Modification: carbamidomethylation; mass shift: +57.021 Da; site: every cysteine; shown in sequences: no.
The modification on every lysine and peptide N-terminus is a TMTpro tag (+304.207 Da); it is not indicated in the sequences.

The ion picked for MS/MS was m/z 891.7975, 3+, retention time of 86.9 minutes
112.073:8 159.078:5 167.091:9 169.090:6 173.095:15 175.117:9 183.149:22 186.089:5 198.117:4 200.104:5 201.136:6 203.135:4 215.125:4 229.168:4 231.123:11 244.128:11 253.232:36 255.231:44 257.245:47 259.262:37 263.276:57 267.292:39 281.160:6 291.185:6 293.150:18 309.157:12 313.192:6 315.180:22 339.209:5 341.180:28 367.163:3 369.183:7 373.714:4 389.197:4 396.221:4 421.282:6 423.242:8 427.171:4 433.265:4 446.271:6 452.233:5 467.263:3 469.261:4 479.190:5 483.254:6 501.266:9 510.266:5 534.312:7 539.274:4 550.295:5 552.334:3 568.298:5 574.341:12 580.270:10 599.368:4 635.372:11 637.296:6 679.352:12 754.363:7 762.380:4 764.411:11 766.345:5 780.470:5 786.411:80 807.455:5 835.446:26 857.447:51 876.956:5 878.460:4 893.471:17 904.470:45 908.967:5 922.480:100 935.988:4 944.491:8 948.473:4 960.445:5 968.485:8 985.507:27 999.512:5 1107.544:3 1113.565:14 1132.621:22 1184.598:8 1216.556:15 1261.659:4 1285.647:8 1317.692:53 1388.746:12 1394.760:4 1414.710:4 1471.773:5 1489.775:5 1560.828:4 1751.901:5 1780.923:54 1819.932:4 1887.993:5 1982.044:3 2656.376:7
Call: QTTEASPIQGATAQQAPDQLTGR
Estimated probability: 0.99
Alternative assignments: nothing close
Theoretical neutral mass: 2672.3690 Da
Precursor error: +0.6 ppm
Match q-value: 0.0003
Fragment annotation:
| m/z | ion |
|---|---|
| 159.078 | internal AS |
| 175.117 | y1 |
| 186.089 | internal QG |
| 200.104 | internal AQ |
| 215.125 | y4-17(2+) |
| 244.128 | internal ATA |
| 315.180 | y3-18 |
| 396.221 | internal PIQG |
| 433.265 | b1 |
| 446.271 | y4 |
| 467.263 | internal PIQGA |
| 534.312 | b2 |
| 574.341 | y5 |
| 635.372 | b3 |
| 762.380 | y15-18(2+) |
| 764.411 | b4 |
| 786.411 | y7 |
| 807.455 | a5 |
| 835.446 | b5 |
| 857.447 | y8 |
| 904.470 | b6-18 |
| 922.480 | b6 |
| 968.485 | y9-17 |
| 985.507 | y9 |
| 1113.565 | y10 |
| 1132.621 | b8 |
| 1184.598 | y11 |
| 1285.647 | y12 |
| 1317.692 | b10 |
| 1388.746 | b11 |
| 1471.773 | b12-18 |
| 1489.775 | b12 |
| 1560.828 | b13 |
| 1751.901 | y17 |
| 1887.993 | b16 |

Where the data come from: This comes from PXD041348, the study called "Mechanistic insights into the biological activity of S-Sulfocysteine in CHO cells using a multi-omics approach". The biological source of the sample is Cricetulus griseus. The sample: run type: fraction series; strain: CHO-K1 GS; material: cells; extract: tryptic peptides, high pH reversed-phase fraction; fraction: fraction 1. Proteolysis: trypsin. What were the spectra measured on? timsTOF Pro.